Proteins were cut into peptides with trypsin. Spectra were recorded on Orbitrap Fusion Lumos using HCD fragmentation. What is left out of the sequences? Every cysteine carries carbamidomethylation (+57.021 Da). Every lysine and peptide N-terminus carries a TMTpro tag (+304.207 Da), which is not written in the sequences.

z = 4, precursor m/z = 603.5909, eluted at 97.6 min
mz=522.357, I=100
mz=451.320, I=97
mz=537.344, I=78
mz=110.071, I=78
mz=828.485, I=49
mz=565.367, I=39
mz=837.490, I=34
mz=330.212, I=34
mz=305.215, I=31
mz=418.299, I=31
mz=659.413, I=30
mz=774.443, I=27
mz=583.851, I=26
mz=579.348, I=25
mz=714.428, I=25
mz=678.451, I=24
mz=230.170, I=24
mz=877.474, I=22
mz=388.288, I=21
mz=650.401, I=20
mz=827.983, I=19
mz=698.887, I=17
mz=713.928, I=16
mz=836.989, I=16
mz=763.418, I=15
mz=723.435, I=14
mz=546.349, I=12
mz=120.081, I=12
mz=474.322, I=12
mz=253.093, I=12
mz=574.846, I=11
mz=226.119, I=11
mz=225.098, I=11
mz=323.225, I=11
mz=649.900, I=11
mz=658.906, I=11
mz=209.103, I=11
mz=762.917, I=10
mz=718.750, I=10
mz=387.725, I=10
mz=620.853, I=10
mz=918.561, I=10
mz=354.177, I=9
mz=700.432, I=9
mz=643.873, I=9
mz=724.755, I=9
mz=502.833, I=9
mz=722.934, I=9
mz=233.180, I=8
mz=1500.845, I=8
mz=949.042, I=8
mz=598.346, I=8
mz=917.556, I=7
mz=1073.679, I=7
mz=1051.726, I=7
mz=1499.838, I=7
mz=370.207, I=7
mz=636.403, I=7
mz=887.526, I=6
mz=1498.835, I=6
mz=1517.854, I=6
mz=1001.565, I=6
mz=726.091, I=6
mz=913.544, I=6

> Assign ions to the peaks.
y1 +K: 451.320
y2 +A: 522.357
y3 +H: 659.413
y3 2+: 330.212
y4 +D: 774.443
y4 2+: 387.725
y5 +I: 887.526
y8 2+ +PQQ: 620.853
b1 +L: 418.299
b2 +F: 565.367
b3 +I: 678.451
b5 2+ +IR: 474.322
b6 2+ +G: 502.833
b9 2+ +S(+79.97)PQ: 698.887
b10 2+ +Q: 762.917
b7-H3PO4: 1073.679
b7-H3PO4 2+: 537.344
b9-H3PO4 2+: 649.900
b10-H3PO4 2+: 713.928
b12-H3PO4 2+: 827.983
internal HA: 209.103
internal DH-CO: 225.098
internal PQ: 226.119
internal DH: 253.093
internal PQQ: 354.177
internal QQI: 370.207
imm. H: 110.071
imm. F: 120.081
cleaved tag: 305.215
b10-H3PO4 2+ iso1: 714.428
b10 2+ iso1: 763.418

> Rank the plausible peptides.
LFIIRGS(+79.97)PQQIDHAK (0.99)

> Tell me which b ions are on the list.
b1, b2, b3, b5, b6, b9 and b10.

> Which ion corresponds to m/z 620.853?
At m/z 620.853: y8 2+, corresponding to the last 8 residues (PQQIDHAK), charge 2+.